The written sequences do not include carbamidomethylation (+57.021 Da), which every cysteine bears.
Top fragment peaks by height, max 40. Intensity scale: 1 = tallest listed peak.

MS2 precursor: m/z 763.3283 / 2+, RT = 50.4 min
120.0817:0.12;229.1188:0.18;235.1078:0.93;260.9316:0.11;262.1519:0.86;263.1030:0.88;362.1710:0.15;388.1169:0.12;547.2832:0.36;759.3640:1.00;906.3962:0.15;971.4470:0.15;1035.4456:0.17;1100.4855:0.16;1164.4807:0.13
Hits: {"DFVEEM[Oxidation]PDGLDSR": "99%"}
Mods: oxidation on M6 | Precursor error: +1.2 ppm | Cleavages seen: 7 of 12 | Measured neutral mass: 1524.642 Da | Order taken from the database: D1-F2, P7-D8, G9-D11, S12-R13
Annotation:
  120.0817 imm F
  229.1188 int(VE)
  235.1078 a2
  262.1519 y2
  263.1030 b2
  362.1710 b3
  547.2832 y5
  759.3640 y7
  906.3962 y8
  971.4470 y9-CH4SO
  1035.4456 y9
  1100.4855 y10-CH4SO
  1164.4807 y10

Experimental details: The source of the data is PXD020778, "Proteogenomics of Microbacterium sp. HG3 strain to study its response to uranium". Taxonomy: Microbacterium sp. Sample details: strain: HG3. Digestion of the proteins employed trypsin. Mass spectrometer used: Q Exactive HF.